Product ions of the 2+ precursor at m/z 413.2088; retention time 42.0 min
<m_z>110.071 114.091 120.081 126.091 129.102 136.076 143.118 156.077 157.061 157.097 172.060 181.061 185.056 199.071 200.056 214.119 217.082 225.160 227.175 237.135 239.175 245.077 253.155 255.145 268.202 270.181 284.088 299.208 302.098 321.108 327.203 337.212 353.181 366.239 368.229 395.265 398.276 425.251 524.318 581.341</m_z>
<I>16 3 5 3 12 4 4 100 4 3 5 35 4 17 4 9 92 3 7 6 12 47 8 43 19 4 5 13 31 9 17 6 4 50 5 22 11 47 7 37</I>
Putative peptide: DEGVGLVH
Confidence: confident
Runners-up: none
PTMs: none | Chemical formula: C35H56N10O13 | Explained intensity: 66% | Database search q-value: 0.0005 | From protein: Hydroxymethylglutaryl-CoA synthase, cytoplasmic (HMGCS1, Q01581) | Protein positions: 478-485 | Observed mass: 824.403 Da | Residues whose order the peaks leave open: D1-E2
Peaks accounted for: 156.077 y1; 255.145 y2; 368.229 y3; 425.251 y4; 524.318 y5; 581.341 y6; 245.077 b2; 302.098 b3; 237.135 y2-H2O; 284.088 b3-H2O; 217.082 a2; 129.102 internal GV-CO; 157.097 internal GV; 214.119 internal GVG; 270.181 internal VGL; 327.203 internal GVGL; 110.071 H immonium

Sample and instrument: The biological material was derived from Homo sapiens. Sample conditions: extract: HLA-I bound peptides (immunoprecipitation). Digestion: none; peptides measured without protease treatment. Which instrument and fragmentation? Orbitrap Fusion Lumos and HCD.